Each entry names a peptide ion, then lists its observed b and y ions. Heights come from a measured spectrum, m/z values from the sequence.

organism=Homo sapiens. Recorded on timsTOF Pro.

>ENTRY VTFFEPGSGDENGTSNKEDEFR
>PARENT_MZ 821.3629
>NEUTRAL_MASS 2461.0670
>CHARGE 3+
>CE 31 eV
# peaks
451.23 → 321 = y3
495.26 → 326 = b4
624.30 → 568 = b5
713.32 → 662 = y12^2
823.39 → 247 = y6
865.41 → 747 = b8
919.89 → 999 = y17^2
984.41 → 710 = y18^2
1057.95 → 405 = y19^2
1131.48 → 358 = y20^2
1182.01 → 352 = y21^2

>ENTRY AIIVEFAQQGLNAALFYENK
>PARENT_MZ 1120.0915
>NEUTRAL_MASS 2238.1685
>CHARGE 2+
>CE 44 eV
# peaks
390.20 → 610 = y3
397.28 → 568 = b4
526.32 → 599 = b5
553.26 → 778 = y4
673.39 → 789 = b6
700.33 → 789 = y5
744.43 → 904 = b7
813.41 → 95 = y6
872.49 → 484 = b8
1000.55 → 725 = b9
1069.53 → 768 = y9
1170.65 → 999 = b11
1239.64 → 252 = y11
1355.73 → 631 = b13
1426.77 → 231 = b14
1539.85 → 315 = b15

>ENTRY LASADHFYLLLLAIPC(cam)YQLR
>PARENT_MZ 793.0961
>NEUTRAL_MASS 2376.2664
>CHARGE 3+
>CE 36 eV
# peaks
418.71 → 999 = y6^2
566.30 → 597 = b10^2
579.32 → 551 = y4
622.84 → 681 = b11^2
679.38 → 597 = b12^2
714.90 → 58 = b13^2
742.35 → 811 = b7
836.41 → 500 = y6
905.42 → 428 = b8
949.49 → 428 = y7
1018.50 → 525 = b9
1020.53 → 344 = y8
1131.58 → 441 = b10
1133.61 → 389 = y9
1244.67 → 532 = b11
1246.70 → 467 = y10
1428.79 → 564 = b13

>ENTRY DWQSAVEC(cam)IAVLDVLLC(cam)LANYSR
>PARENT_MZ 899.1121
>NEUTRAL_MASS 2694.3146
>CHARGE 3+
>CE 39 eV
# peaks
302.11 → 828 = b2
425.21 → 527 = y3
430.17 → 465 = b3
442.21 → 739 = y7^2
498.75 → 513 = y8^2
517.20 → 424 = b4
539.26 → 404 = y4
555.29 → 602 = y9^2
588.24 → 678 = b5
610.29 → 999 = y5
687.31 → 869 = b6
718.88 → 534 = y12^2
723.38 → 506 = y6
816.35 → 171 = b7
883.41 → 581 = y7
996.49 → 520 = y8
1054.55 → 547 = y18^2
1109.58 → 410 = y9
1160.50 → 192 = b10
1208.65 → 178 = y10
1259.57 → 308 = b11
1323.67 → 157 = y11
1535.83 → 185 = y13

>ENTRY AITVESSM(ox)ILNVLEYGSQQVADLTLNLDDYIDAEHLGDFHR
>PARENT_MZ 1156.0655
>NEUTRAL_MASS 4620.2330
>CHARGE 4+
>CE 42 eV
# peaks
286.18 → 580 = b3
459.25 → 596 = y3
514.29 → 537 = b5
601.32 → 395 = b6
631.29 → 411 = y5
655.32 → 92 = y11^2
744.38 → 764 = y6
835.39 → 244 = b8
948.47 → 638 = b9
965.44 → 537 = y16^2
1021.98 → 882 = y17^2
1061.55 → 470 = b10
1072.51 → 999 = y18^2
1081.52 → 210 = y9
1129.05 → 890 = y19^2
1175.60 → 185 = b11
1186.56 → 554 = y20^2
1222.08 → 454 = y21^2
1274.67 → 386 = b12
1335.64 → 479 = y23^2
1472.69 → 378 = y12